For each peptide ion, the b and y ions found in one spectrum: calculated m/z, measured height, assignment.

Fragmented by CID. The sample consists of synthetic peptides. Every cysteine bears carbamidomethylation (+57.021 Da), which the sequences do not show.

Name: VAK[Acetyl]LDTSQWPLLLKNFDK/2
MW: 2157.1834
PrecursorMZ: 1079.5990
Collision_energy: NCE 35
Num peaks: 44
341.218 36 b3
409.208 12 y3
454.302 12 b4
523.251 35 y4
536.277 1 b9^2+
544.329 1 y9^2+
569.329 15 b5
584.803 3 b10^2+
641.346 4 b11^2+
651.346 52 y5
670.377 20 b6
701.398 3 y11^2+
744.914 2 y12^2+
754.430 3 b13^2+
757.409 8 b7
764.430 59 y6
795.438 10 y13^2+
818.477 1 b14^2+
852.951 8 y14^2+
875.499 5 b15^2+
877.514 32 y7
885.468 20 b8
909.493 30 y15^2+
949.033 15 b16^2+
990.598 9 y8
994.546 69 y16^2+
1006.546 31 b17^2+
1030.065 18 y17^2+
1071.547 12 b9
1087.651 86 y9
1168.600 6 b10
1273.730 100 y10
1281.684 14 b11
1394.768 26 b12
1401.789 27 y11
1488.821 46 y12
1507.852 20 b13
1589.869 84 y13
1635.947 3 b14
1704.896 54 y14
1749.990 7 b15
1817.980 19 y15
1897.058 7 b16
1988.085 1 y16

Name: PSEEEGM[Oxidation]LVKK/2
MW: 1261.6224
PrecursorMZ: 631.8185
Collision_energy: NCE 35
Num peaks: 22
185.092 6 b2
275.208 36 y2
314.135 16 b3
346.212 9 y6^2+
374.276 10 y3
410.733 2 y7^2+
443.177 43 b4
475.255 9 y8^2+
487.360 18 y4
539.776 46 y9^2+
558.766 11 b10^2+
572.220 52 b5
583.292 100 y10^2+
691.417 93 y6
776.277 14 b7
820.460 72 y7
889.361 28 b8
949.502 59 y8
988.429 92 b9
1078.545 36 y9
1116.524 44 b10
1165.577 25 y10

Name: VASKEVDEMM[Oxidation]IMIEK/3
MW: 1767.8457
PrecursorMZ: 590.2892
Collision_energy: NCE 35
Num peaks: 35
171.113 2 b2
258.145 5 b3
260.644 2 y4^2+
276.155 9 y2
317.186 2 y5^2+
365.193 3 b7^2+
386.240 4 b4
389.239 16 y3
390.703 12 y6^2+
429.714 8 b8^2+
456.224 18 y7^2+
495.234 11 b9^2+
515.282 15 b5
520.280 46 y4
568.752 58 b10^2+
578.258 76 y9^2+
614.351 12 b6
625.294 21 b11^2+
627.793 2 y10^2+
633.364 31 y5
690.814 9 b12^2+
692.314 2 y11^2+
729.378 11 b7
747.356 12 b13^2+
756.361 9 y12^2+
780.399 33 y6
799.877 100 y13^2+
811.877 17 b14^2+
835.396 34 y14^2+
858.420 20 b8
911.440 9 y7
989.461 6 b9
1040.483 1 y8
1136.496 2 b10
1249.580 1 b11

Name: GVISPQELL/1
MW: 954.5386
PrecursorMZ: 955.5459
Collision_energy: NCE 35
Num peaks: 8
357.213 2 b4
502.287 3 y4
582.325 6 b6
599.340 74 y5
686.372 46 y6
711.367 43 b7
799.456 12 y7
824.451 100 b8